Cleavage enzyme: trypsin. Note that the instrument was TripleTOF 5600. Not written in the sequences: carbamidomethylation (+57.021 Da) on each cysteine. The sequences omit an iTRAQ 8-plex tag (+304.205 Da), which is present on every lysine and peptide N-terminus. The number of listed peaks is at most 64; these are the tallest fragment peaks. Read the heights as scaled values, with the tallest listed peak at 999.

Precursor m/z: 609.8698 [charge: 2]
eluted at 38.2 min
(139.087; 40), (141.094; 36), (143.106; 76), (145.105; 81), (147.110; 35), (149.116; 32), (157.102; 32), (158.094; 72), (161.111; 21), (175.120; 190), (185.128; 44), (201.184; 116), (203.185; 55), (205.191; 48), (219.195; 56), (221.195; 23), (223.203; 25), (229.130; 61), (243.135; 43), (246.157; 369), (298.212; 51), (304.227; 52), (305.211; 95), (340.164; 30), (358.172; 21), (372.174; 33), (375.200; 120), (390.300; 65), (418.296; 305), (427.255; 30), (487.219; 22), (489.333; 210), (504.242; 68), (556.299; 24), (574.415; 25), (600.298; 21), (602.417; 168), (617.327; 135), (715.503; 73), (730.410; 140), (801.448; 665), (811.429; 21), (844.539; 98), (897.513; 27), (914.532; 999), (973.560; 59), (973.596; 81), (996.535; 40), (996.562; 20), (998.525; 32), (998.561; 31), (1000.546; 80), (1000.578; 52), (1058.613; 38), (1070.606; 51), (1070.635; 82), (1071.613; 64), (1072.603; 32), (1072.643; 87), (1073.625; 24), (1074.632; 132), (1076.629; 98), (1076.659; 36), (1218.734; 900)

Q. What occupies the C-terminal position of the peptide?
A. R, arginine.

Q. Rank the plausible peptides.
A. IALLEEAR [0.99]

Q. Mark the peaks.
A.
158.094  y1-17
175.120  y1
185.128  int(AL)
229.130  y2-17
243.135  int(LE)
246.157  y2
298.212  int(ALL)
305.211  cleaved tag
358.172  y3-17
372.174  int(LEE)
375.200  y3
390.300  a1
418.296  b1
427.255  int(ALLE)
487.219  y4-17
489.333  b2
504.242  y4
574.415  a3
600.298  y5-17
602.417  b3
617.327  y5
715.503  b4
730.410  y6
801.448  y7
844.539  b5
973.596  b6
1218.734  parent

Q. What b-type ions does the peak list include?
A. b1, b2, b3, b4, b5 and b6.

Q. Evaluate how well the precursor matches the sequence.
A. The calculated m/z comes out at 609.8716, for an error of -2.9 ppm.

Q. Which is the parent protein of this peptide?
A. FERM domain-containing protein (EZR, A0ABI7YAY9), residues 428 to 435.